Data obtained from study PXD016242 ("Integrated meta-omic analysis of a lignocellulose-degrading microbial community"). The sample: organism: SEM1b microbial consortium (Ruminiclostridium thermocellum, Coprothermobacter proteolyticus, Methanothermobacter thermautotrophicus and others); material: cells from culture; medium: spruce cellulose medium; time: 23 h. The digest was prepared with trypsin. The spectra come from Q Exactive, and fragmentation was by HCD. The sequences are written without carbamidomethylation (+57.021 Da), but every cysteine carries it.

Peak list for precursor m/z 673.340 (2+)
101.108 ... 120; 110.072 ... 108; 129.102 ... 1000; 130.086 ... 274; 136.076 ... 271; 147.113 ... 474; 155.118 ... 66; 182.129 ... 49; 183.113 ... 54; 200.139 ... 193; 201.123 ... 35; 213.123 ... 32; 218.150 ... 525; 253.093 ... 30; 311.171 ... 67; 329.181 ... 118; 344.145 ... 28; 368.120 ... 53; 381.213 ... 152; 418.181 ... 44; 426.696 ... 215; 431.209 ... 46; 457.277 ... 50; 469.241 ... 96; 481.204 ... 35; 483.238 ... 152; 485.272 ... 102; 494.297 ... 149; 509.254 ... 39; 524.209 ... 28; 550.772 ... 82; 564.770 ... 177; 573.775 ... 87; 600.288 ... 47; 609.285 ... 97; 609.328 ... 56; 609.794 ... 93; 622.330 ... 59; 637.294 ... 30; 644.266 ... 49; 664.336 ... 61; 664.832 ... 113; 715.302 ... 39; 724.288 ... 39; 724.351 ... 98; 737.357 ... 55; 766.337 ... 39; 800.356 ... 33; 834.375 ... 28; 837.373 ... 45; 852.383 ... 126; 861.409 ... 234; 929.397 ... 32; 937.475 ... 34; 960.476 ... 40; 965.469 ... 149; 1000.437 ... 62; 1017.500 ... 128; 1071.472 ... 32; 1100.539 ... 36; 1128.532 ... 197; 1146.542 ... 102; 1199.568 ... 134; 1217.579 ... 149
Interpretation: KAEGVHDDLYAK
Estimated confidence: firm, 99%
Elemental formula: C59H92N16O20
Explained intensity: 88%
Cleavages seen: 11 of 11
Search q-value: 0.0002
From protein: Neutral ceramidase (COPRO5265_1503, B5Y681)
Position in protein: 27-38
Taxon: Coprothermobacter proteolyticus
Observed mass: 1344.665 Da
Order not fixed by the main ion series: none
Labelled peaks:
101.108 a1
110.072 immonium H
129.102 y1-H2O
130.086 y1-NH3
136.076 immonium Y
147.113 y1
182.129 b2-H2O
183.113 b2-NH3
200.139 b2
201.123 y2-NH3
218.150 y2
253.093 internal-HD
311.171 b3-H2O
329.181 b3
344.145 internal-DDL
368.120 internal-HDD
381.213 y3
418.181 b8-NH3++
426.696 b8++
431.209 y7++
457.277 a5
481.204 internal-HDDL
483.238 b9++
485.272 b5
494.297 y4
509.254 y9++
564.770 b10++
573.775 y10++
600.288 b11++
609.328 y5
622.330 b6
664.336 precursor-H2O++
664.832 precursor-NH3++
724.351 y6
737.357 b7
834.375 b8-H2O
852.383 b8
861.409 y7
937.475 a9
960.476 y8
965.469 b9
1017.500 y9
1100.539 a10
1128.532 b10
1146.542 y10
1199.568 b11
1217.579 y11